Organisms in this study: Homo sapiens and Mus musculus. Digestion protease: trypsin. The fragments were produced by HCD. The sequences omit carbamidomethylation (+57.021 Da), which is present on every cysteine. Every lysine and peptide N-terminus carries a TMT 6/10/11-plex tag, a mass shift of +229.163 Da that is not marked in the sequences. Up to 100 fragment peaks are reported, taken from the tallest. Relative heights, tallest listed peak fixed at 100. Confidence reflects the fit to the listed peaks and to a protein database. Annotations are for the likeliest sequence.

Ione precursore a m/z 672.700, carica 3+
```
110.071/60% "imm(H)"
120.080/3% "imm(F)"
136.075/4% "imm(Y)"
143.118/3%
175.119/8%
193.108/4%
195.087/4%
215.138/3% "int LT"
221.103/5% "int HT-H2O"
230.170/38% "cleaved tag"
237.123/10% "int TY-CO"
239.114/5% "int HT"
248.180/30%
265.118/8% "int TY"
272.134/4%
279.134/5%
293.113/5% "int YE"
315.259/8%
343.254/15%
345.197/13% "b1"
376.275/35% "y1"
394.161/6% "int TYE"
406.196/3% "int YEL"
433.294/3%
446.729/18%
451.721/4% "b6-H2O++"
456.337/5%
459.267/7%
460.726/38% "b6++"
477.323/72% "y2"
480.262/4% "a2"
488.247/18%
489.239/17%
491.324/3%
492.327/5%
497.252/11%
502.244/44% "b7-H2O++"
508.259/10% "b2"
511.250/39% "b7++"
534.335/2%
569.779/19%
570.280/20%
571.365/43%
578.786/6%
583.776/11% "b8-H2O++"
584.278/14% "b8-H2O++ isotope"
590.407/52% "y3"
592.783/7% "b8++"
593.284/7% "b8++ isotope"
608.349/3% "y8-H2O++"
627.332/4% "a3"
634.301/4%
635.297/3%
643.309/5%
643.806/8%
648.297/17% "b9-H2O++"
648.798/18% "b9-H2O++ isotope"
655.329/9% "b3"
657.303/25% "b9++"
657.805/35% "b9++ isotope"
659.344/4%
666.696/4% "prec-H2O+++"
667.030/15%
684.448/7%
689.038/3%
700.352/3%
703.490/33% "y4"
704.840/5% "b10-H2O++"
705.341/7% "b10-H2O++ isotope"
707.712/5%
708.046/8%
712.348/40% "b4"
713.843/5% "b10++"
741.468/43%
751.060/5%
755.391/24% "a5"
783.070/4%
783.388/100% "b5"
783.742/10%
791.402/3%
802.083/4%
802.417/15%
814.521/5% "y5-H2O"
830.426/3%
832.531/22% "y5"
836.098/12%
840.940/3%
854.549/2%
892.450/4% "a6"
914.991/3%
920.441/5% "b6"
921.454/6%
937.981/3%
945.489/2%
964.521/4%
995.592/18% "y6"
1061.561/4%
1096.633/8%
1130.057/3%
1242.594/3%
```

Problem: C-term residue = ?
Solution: Residue: lysine (K).

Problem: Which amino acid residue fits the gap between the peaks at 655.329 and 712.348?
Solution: Observed difference: 57.019. Matching residue: glycine (G). Residue mass: 57.021.

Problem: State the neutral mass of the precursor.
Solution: That works out to 2015.078 Da: (m/z − 1.00728) × 3.

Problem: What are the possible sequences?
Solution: DYFGAHTYELLTK
Probability: 0.99

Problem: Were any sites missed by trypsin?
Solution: None present.

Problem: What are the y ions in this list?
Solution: y1, y2, y3, y4, y5 and y6.